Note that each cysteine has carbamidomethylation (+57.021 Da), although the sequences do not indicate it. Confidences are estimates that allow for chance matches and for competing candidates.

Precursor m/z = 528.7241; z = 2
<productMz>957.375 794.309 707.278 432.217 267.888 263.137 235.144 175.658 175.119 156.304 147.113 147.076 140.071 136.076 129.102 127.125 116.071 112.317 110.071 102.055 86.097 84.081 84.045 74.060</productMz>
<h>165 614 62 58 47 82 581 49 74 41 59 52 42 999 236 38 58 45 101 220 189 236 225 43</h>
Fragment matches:
m/z 84.045: imm E-H2O
m/z 102.055: imm E
m/z 136.076: imm Y
m/z 175.119: y1
m/z 235.144: a2
m/z 263.137: b2
m/z 432.217: y3
m/z 707.278: y5
m/z 794.309: y6
m/z 957.375: y7
Peptide call: VYSCDQER (50%) or VYSEDGACR (45%)
More than one sequence is compatible with the scan.
Precursor neutral mass: 1055.434 Da

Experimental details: Source organism: Homo sapiens. Sample conditions: material: cerebrospinal fluid. Cleaved with trypsin. MS/MS acquired on Q Exactive. The software merged each recognised isotope cluster into one peak at charge 1.